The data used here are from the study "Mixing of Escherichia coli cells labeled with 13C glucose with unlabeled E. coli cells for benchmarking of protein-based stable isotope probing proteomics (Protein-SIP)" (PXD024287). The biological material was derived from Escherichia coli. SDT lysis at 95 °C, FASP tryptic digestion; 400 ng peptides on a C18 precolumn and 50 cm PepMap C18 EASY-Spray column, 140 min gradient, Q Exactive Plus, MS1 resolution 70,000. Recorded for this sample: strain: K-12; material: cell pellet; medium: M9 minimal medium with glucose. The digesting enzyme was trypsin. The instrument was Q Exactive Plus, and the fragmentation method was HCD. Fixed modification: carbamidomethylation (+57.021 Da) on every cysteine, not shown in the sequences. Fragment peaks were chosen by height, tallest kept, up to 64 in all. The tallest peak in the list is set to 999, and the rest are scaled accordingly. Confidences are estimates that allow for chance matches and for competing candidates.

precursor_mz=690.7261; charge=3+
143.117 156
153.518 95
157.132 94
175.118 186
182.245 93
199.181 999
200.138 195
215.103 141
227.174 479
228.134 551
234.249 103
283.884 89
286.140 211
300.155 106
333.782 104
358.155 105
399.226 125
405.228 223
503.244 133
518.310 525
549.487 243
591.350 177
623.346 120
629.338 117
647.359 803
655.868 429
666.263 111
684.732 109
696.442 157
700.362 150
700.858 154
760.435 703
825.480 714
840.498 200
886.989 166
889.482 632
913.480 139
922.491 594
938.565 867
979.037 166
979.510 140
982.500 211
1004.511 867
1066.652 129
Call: LLALREELKDELEIVMR [almost certain]
Mods: none | Molecular formula: C91H160N24O28S | Intensity explained: 73% | Backbone bonds with an ion: 13 of 16 | Species: Escherichia coli | Measured neutral mass: 2069.156 Da | Residues the ladder does not order: L4-E6, V15-M16
Explained peaks: {"175.12": "y1", "199.18": "a2", "227.17": "b2", "405.23": "y3", "518.31": "y4", "591.35": "b10(2+)", "623.35": "y10(2+)", "629.34": "y5-H2O", "647.36": "y5", "655.87": "b11(2+)", "684.73": "parent-H2O(3+)", "696.44": "b6", "760.44": "y6", "825.48": "b7", "886.99": "y14(2+)", "889.48": "y7", "913.48": "y15-H2O(2+)", "922.49": "y15(2+)", "938.57": "b8", "979.04": "y16(2+)", "1004.51": "y8", "1066.65": "b9"}